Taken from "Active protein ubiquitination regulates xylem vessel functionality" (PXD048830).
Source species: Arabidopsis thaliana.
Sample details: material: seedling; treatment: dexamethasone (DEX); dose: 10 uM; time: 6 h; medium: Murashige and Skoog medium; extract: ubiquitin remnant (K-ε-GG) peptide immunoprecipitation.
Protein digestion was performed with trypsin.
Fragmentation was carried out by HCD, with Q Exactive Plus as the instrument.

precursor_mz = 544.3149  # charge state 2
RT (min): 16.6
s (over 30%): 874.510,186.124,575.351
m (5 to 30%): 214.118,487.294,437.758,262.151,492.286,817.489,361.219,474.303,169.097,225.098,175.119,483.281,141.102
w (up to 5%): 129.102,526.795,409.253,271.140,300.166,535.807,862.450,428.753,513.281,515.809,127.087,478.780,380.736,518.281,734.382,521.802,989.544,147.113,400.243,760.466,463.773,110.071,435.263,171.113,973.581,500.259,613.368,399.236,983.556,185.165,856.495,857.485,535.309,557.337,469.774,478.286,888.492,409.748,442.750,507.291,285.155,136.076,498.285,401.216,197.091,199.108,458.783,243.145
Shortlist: {"NVGK(+114.04)TLVSR": 0.99}
Molecular formula: C45H82N16O15 | Theoretical neutral mass: 1086.6146 Da | Intensity explained: 75% | Neutral mass: 1086.615 Da | Stretches of unproven order: none
Peak annotations:
m/z 175.119: y1
m/z 262.151: y2
m/z 361.219: y3
m/z 474.303: y4
m/z 575.351: y5
m/z 817.489: y6
m/z 874.510: y7
m/z 437.758: y7(2+)
m/z 973.581: y8
m/z 487.294: y8(2+)
m/z 214.118: b2
m/z 271.140: b3
m/z 513.281: b4
m/z 557.337: y5-H2O
m/z 400.243: y6-H2O(2+)
m/z 856.495: y7-H2O
m/z 857.485: y7-NH3
m/z 428.753: y7-H2O(2+)
m/z 478.286: y8-H2O(2+)
m/z 478.780: y8-NH3(2+)
m/z 197.091: b2-NH3
m/z 186.124: a2
m/z 243.145: a3
m/z 535.309: parent-H2O(2+)
m/z 300.166: GK(+114.04) internal
m/z 399.236: VGK(+114.04) internal
m/z 401.216: GK(+114.04)T internal